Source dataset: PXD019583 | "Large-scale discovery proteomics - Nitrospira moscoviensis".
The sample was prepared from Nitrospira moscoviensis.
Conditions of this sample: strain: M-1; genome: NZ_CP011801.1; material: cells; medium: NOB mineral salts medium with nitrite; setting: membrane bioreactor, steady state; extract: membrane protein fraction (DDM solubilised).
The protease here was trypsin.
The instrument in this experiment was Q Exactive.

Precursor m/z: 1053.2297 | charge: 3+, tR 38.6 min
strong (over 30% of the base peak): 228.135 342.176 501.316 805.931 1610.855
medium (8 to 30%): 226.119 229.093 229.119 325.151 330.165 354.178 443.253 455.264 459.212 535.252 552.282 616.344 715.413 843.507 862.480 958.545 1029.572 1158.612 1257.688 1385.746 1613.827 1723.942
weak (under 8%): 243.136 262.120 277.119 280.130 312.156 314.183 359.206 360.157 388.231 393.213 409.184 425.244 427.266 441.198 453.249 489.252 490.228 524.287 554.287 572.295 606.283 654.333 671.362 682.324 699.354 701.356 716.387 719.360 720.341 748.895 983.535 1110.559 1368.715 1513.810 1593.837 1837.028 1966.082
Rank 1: LNNLNFFETVEILPQQVEADKVDLNVR
Conf.: 0.99
Modifications: none; Monoisotopic mass: 3156.6455 Da; Cleavages seen: 18 of 26; Protein match: Outer membrane protein assembly factor BamA (NITMOv2_3540, A0A0K2GH52); Location: 418-444; Observed mass: 3156.667 Da
Matched peaks:
- 388.231: y(3)
- 501.316: y(4)
- 616.344: y(5)
- 715.413: y(6)
- 843.507: y(7)
- 958.545: y(8)
- 1029.572: y(9)
- 1158.612: y(10)
- 1257.688: y(11)
- 1385.746: y(12)
- 1513.810: y(13)
- 1610.855: y(14)
- 805.931: y(14)^2
- 1723.942: y(15)
- 862.480: y(15)^2
- 1837.028: y(16)
- 1966.082: y(17)
- 983.535: y(17)^2
- 228.135: b(2)
- 342.176: b(3)
- 455.264: b(4)
- 1368.715: y(12)-NH3
- 748.895: y(13)-NH3^2
- 1593.837: y(14)-NH3
- 325.151: b(3)-NH3
- 552.282: b(5)-NH3
- 699.354: b(6)-NH3
- 314.183: a(3)
- 427.266: a(4)
- 226.119: int(PQ)
- 229.093: int(NN)
- 229.119: int(VE)
- 243.136: int(EI)
- 262.120: int(NF)
- 277.119: int(FE)
- 312.156: int(ETV-H2O)
- 330.165: int(ETV)
- 354.178: int(PQQ)
- 443.253: int(TVEI)
- 453.249: int(PQQV)
- 459.212: int(ETVE)